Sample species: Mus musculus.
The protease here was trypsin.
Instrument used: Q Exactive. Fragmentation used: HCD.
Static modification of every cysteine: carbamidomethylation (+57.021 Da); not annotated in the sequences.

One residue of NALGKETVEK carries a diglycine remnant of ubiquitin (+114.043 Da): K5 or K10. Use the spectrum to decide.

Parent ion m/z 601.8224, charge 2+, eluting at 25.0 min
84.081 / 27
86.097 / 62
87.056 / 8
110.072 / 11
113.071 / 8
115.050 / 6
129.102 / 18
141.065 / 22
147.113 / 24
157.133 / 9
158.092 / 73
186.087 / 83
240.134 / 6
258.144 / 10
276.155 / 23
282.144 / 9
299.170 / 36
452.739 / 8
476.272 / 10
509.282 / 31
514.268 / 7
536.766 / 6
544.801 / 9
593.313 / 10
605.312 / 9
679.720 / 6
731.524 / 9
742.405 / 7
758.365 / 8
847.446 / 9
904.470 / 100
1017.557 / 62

The signal assigned to y1 at 147.113, y2 at 276.155 and y4 at 476.272 is compatible with K5 and not with K10. The answer is K5, corresponding to NALGK(gg)ETVEK.

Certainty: 99%
Fragment matches: imm. K-NH3 (84.081); imm. L/I (86.097); a1 (87.056); y1-H2O (129.102); y1 (147.113); a2 (158.092); b2 (186.087); y2-H2O (258.144); y2 (276.155); b3-NH3 (282.144); b3 (299.170); y7++ (452.739); y4 (476.272); y8++ (509.282); y9++ (544.801); precursor-NH3++ (593.313); y5 (605.312); y6 (847.446); y7 (904.470); y8 (1017.557)